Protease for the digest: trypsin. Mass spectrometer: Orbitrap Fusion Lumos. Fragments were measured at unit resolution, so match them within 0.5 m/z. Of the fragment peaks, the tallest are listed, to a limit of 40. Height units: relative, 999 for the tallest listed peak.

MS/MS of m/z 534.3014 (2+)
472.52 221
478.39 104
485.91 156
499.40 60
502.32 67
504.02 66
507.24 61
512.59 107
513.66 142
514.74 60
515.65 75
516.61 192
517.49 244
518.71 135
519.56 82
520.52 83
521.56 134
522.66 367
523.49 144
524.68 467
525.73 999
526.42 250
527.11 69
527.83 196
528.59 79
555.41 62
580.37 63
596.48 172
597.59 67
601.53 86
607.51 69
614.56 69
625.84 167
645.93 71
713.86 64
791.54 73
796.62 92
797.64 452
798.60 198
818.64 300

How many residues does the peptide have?
The peptide is 9 residues long.

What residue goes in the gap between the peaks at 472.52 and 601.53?
Gap 129.01: glutamate (E), residue mass 129.04.

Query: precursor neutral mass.
1066.588 Da. Working: subtract the proton mass 1.00728 from the m/z, then multiply by 2.

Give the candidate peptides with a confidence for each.
NRPVESLPR
Certainty: highly likely
Other possibilities: n/a

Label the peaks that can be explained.
472.52 [y4]; 525.73 [precursor-18^2+]; 596.48 [b5]; 597.59 [b5 isotope]; 601.53 [y5]; 796.62 [b7]; 797.64 [y7]; 798.60 [y7 isotope]

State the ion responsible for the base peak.
m/z: 525.73 | Ion: precursor-18^2+ | Description: the whole peptide after loss of water

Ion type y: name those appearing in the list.
y4, y5 and y7.

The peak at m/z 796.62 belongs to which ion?
What appears at m/z 796.62 is b7, namely the first 7 residues (NRPVESL), charge 1+.